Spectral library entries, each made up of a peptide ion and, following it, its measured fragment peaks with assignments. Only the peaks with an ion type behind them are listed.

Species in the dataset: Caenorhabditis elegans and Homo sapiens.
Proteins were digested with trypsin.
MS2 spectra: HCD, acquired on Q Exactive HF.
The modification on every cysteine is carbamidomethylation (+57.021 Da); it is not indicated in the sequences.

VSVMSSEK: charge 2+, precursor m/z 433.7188
72.082, 9999 = imm V;
84.045, 497 = imm E-H2O;
84.081, 2815 = imm K-NH3;
102.055, 1444 = imm E;
129.102, 3772 = y(1)-H2O;
130.087, 2766 = y(1)-NH3;
147.113, 6069 = y(1);
159.113, 1632 = a(2);
169.097, 659 = b(2)-H2O;
187.108, 1810 = b(2);
258.145, 852 = y(2)-H2O;
276.156, 1332 = y(2);
363.189, 594 = y(3);
450.219, 856 = y(4);
581.261, 1003 = y(5);
680.326, 699 = y(6);
767.360, 1095 = y(7)
Assignment confidence: high

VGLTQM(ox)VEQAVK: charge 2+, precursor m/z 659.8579
101.072, 3430 = imm Q;
102.055, 1317 = imm E;
129.103, 6640 = a(2);
130.087, 4855 = y(1)-NH3;
147.113, 9999 = y(1);
157.097, 3025 = b(2);
246.182, 2394 = y(2);
254.150, 1378 = int. GLT-H2O;
270.181, 2173 = b(3);
272.160, 1798 = int. GLT;
317.218, 2018 = y(3);
445.278, 2434 = y(4);
465.740, 1916 = y(8)-H2O(2+);
574.325, 2988 = y(5);
673.391, 3300 = y(6);
756.432, 3054 = y(7)-CH4SO;
820.423, 3740 = y(7);
884.488, 1737 = y(8)-CH4SO;
931.455, 1374 = y(8)-NH3;
948.487, 2025 = y(8);
985.532, 2483 = y(9)-CH4SO;
1049.532, 2447 = y(9)
Assignment confidence: high

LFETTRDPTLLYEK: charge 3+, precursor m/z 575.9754
120.081, 9999 = imm F;
129.102, 4074 = y(1)-H2O;
130.087, 2707 = y(1)-NH3;
136.076, 5102 = imm Y;
147.113, 4660 = y(1);
187.145, 774 = int. TL-CO;
197.129, 665 = int. TL-H2O;
213.088, 571 = int. DP;
215.140, 773 = int. TL;
233.165, 6518 = a(2);
258.145, 2624 = y(2)-H2O;
261.160, 1169 = b(2);
265.119, 610 = int. YE-CO;
276.156, 1877 = y(2);
277.119, 813 = int. FE;
293.113, 529 = int. YE;
439.218, 1835 = y(3);
552.305, 1088 = y(4);
668.859, 1160 = y(11)(2+);
724.374, 806 = y(12)-H2O(2+);
733.382, 3049 = y(12)(2+);
806.913, 1955 = y(13)(2+);
863.477, 798 = y(7);
1061.533, 898 = b(9);
1174.603, 897 = b(10)
Assignment confidence: high

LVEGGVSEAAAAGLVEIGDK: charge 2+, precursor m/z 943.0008
130.086, 2181 = y(1)-NH3;
147.113, 5634 = y(1);
185.165, 9999 = a(2);
200.103, 1714 = int. AAG;
213.159, 5615 = b(2);
214.119, 2241 = int. GGV;
242.151, 2036 = int. AGL;
244.093, 3603 = int. EGG;
302.135, 1671 = y(3)-NH3;
319.162, 3408 = y(3);
343.163, 3427 = int. VEGG;
432.246, 4106 = y(4);
438.235, 3235 = b(5)-H2O;
456.245, 3112 = b(5);
561.290, 5537 = y(5);
660.357, 2495 = y(6);
830.462, 3938 = y(8);
901.499, 3894 = y(9);
972.528, 4812 = y(10);
1043.567, 4121 = y(11);
1243.656, 1380 = y(13);
1330.682, 5102 = y(14)
Assignment confidence: high

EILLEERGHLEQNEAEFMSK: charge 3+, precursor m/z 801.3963
199.179, 1647 = int. IL-CO;
215.139, 9999 = a(2);
216.099, 758 = int. NE-CO;
216.138, 713 = y(2)-H2O;
225.123, 1113 = b(2)-H2O;
227.176, 862 = int. IL;
234.145, 3103 = y(2);
243.134, 5395 = b(2);
244.094, 964 = int. NE;
338.205, 1002 = b(3)-H2O;
356.218, 1423 = b(3);
365.186, 1505 = y(3);
512.254, 1799 = y(4);
539.284, 1232 = b(9)(2+);
660.350, 986 = b(11)(2+);
712.331, 1323 = y(6);
772.395, 994 = b(13)-H2O(2+);
795.719, 1495 = prec-NH3(3+);
836.913, 751 = b(14)-H2O(2+);
841.385, 766 = y(7);
902.918, 1235 = y(15)(2+);
937.453, 744 = b(16)-NH3(2+);
945.962, 1312 = b(16)(2+);
955.419, 1477 = y(8);
967.446, 1712 = y(16)(2+);
1015.473, 713 = y(17)-NH3(2+);
1023.986, 2334 = y(17)(2+);
1077.569, 1537 = b(9);
1080.524, 2883 = y(18)(2+);
1212.524, 961 = y(10)
Assignment confidence: high